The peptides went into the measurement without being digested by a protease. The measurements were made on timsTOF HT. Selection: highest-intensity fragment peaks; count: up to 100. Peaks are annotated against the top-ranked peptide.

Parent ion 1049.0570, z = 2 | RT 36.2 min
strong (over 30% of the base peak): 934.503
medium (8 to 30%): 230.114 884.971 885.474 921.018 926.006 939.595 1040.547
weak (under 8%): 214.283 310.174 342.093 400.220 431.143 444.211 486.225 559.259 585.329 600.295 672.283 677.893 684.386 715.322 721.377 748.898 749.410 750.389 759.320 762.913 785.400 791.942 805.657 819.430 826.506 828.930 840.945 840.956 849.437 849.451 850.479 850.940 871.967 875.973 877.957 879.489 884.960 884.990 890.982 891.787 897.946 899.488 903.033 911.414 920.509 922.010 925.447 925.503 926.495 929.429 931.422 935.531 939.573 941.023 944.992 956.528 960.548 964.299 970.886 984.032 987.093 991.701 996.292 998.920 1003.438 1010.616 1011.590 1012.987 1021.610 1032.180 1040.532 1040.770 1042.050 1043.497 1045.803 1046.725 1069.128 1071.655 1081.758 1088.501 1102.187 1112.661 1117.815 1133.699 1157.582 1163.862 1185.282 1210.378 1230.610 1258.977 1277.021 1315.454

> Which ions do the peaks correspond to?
[(230.114, "y2"), (310.174, "b3-H2O"), (400.220, "y4"), (431.143, "internal-ADDE"), (585.329, "b5"), (600.295, "y6"), (715.322, "y7"), (749.410, "b14²⁺"), (826.506, "b7"), (840.945, "b16-NH3²⁺"), (849.451, "b16²⁺"), (875.973, "b17-H2O²⁺"), (884.971, "b17²⁺"), (885.474, "y17²⁺"), (925.503, "b18-H2O²⁺"), (926.006, "b18-NH3²⁺"), (934.503, "b18²⁺"), (939.595, "b8"), (984.032, "y19-NH3²⁺"), (1010.616, "b9"), (1040.547, "prec-NH3²⁺")]

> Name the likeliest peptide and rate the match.
(ac)-ATLKEKLIASVADDEAAVPN [very high]

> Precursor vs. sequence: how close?
The computed m/z is 1049.0573; the error is therefore -0.3 ppm.